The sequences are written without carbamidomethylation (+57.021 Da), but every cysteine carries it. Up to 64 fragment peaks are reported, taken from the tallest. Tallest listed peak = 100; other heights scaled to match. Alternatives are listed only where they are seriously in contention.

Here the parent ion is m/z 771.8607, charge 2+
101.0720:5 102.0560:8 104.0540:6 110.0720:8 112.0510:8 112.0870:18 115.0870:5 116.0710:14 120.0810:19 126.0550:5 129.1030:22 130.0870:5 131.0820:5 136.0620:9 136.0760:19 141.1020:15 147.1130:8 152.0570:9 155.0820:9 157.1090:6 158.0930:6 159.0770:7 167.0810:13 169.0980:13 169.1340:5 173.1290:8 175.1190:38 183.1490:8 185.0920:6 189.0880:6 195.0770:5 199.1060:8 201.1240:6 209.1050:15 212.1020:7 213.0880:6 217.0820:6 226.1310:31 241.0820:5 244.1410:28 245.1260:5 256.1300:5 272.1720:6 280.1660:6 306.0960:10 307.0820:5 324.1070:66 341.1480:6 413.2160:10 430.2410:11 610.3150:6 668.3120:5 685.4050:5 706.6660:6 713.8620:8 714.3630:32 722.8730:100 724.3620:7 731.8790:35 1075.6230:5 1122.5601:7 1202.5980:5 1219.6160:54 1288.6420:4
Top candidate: RS(+79.97)PPSTIYMPASR (90%)
PTMs: phosphorylation on S2 | Monoisotopic mass: 1541.7062 Da | Share of listed intensity explained: 60% | Bonds covered: 4 of 12 | Neutral mass: 1541.707 Da
Ion assignments: 175.1190 y1+, 430.2410 y4+, 1122.5601 y10+, 1219.6160 y11+, 610.3150 y11++, 324.1070 b2+, 157.1090 y1-H2O+, 158.0930 y1-NH3+, 244.1410 y2-H2O+, 245.1260 y2-NH3+, 413.2160 y4-NH3+, 1202.5980 y11-NH3+, 1288.6420 y12-H3PO4+, 226.1310 b2-H3PO4+, 306.0960 b2-H2O+, 307.0820 b2-NH3+, 722.8730 precursor-H3PO4++, 131.0820 AS-CO internal, 141.1020 PA-CO internal, 159.0770 AS internal, 167.0810 PS-H2O internal, 169.0980 PA internal, 185.0920 PS internal, 189.0880 ST internal, 256.1300 PAS internal, 104.0540 M immonium, 112.0870 R-NH3 immonium, 136.0760 Y immonium

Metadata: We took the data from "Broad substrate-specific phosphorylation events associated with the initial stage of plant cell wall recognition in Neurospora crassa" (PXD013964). The biological material was derived from Neurospora crassa. Experimental condition: strain: FGSC 2489; genotype: wild type; medium: Vogel's salts, pre-grown on 2% sucrose; treatment: cellobiose; dose: 0.5%; time: 2 minute; extract: IMAC phosphopeptide enrichment. Digestion: trypsin. Analysis was carried out on Q Exactive.